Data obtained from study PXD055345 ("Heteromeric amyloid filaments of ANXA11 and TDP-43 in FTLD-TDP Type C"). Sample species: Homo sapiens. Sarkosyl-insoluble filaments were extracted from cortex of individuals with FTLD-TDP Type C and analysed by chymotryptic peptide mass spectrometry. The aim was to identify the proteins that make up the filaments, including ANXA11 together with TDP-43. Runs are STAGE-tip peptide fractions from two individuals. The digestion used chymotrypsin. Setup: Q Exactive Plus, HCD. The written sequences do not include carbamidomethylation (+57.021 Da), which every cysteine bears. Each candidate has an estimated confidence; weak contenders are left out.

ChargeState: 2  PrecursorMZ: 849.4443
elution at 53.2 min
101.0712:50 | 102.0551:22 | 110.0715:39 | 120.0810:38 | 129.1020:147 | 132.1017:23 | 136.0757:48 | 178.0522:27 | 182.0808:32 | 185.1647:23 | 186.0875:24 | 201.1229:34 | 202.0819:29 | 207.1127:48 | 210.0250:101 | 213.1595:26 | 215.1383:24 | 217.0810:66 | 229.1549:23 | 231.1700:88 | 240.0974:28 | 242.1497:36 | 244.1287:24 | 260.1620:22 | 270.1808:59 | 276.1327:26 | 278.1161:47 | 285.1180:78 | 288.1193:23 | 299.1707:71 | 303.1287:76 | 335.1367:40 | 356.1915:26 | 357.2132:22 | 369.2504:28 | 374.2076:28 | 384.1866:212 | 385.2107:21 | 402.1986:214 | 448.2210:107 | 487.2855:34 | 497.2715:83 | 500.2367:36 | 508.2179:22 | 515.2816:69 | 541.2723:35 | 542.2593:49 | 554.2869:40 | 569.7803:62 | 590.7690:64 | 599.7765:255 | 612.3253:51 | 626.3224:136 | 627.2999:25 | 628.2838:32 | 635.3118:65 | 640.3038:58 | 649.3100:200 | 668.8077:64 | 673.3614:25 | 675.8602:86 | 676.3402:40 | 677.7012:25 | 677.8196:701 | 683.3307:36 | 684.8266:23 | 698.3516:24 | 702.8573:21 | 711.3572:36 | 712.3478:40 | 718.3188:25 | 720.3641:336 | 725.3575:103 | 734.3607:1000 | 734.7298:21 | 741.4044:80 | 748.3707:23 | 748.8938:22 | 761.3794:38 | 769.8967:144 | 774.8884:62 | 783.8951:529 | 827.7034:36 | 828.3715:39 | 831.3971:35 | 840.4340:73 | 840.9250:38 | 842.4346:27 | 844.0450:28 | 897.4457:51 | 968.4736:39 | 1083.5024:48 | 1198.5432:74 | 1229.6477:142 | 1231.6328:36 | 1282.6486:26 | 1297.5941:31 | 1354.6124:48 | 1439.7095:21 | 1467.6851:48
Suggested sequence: TDAKTRSHADDVGLVL
ID confidence: confident, 99%
Lower-ranked matches: -
Theoretical neutral mass: 1696.8744 Da; Precursor error: -0.2 ppm; Intensity explained: 50%; Source protein: RNA binding protein fox-1 homolog 1 (RBFOX1, Q9NWB1); Position in protein: 364-379; Species: Homo sapiens; Precursor neutral mass: 1696.874 Da; Stretches of unproven order: T1-D2, K4-R6, S7-H8, A9-D10
Peak identities: 110.07 -> H immonium, 132.10 -> y1, 213.16 -> y2-H2O, 217.08 -> b2, 231.17 -> y2, 270.18 -> internal VGL, 288.12 -> b3, 369.25 -> internal VGLV, 500.24 -> b5-NH3, 542.26 -> b10++, 590.77 -> b11-H2O++, 599.78 -> b11++, 640.30 -> b12-H2O++, 649.31 -> b12++, 668.81 -> b13-H2O++, 673.36 -> b6, 677.82 -> b13++, 725.36 -> b14-H2O++, 734.36 -> b14++, 741.40 -> y14++, 774.89 -> b15-H2O++, 783.90 -> b15++, 840.43 -> prec-H2O++, 840.93 -> prec-NH3++, 897.45 -> b8, 1083.50 -> b10, 1198.54 -> b11, 1297.59 -> b12